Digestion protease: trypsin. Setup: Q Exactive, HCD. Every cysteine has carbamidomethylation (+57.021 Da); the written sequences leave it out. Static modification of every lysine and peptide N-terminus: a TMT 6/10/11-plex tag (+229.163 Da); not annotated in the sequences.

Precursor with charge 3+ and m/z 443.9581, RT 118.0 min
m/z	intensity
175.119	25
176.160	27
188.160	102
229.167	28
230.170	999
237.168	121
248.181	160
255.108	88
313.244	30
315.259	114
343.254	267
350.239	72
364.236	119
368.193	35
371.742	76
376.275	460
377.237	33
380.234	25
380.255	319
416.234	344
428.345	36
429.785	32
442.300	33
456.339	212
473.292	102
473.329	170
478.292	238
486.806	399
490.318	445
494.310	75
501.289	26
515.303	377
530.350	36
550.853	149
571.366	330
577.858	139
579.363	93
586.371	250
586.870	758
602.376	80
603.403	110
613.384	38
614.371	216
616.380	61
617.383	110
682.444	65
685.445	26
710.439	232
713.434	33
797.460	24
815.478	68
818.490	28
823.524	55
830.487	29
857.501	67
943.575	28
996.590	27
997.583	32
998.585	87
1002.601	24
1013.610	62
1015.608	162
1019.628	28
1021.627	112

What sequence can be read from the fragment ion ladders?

The precursor at m/z 443.9581, charge 3+, has a neutral mass of 1328.852 Da.

In the y series, reading runs from the C-terminus and begins at water plus a proton (19.018):
y1 376.275: +357.257 = K(+229.16)
y2 490.318: +114.043 = N
y3 603.403: +113.085 = L/I
Going from the last y ion to the whole peptide (MH+): 726.46 = a gap, not read here

Take a proton (1.007) as the start and read the b series from the N-terminus:
b1 343.254: +342.247 = L/I with the terminal +229.16
b2 456.339: +113.085 = L/I
b3 571.366: +115.027 = D

Between the cleavages of b 571.366 and y 603.403, by the precursor mass: 156.10 = R

The match is LIDRLNK (calculated mass 1328.855 Da). The masses do not tell L from I, so that choice is not read from the ladders.

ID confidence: 99%
Identified fragments:
  230.170 intact tag
  315.259 a1
  343.254 b1
  364.236 b4++
  371.742 y4-NH3++
  376.275 y1
  380.255 y4++
  428.345 a2
  456.339 b2
  473.292 y2-NH3
  490.318 y2
  494.310 y6++
  571.366 b3
  586.371 y3-NH3
  603.403 y3
  710.439 b4-NH3
  823.524 b5-NH3
  857.501 y5-NH3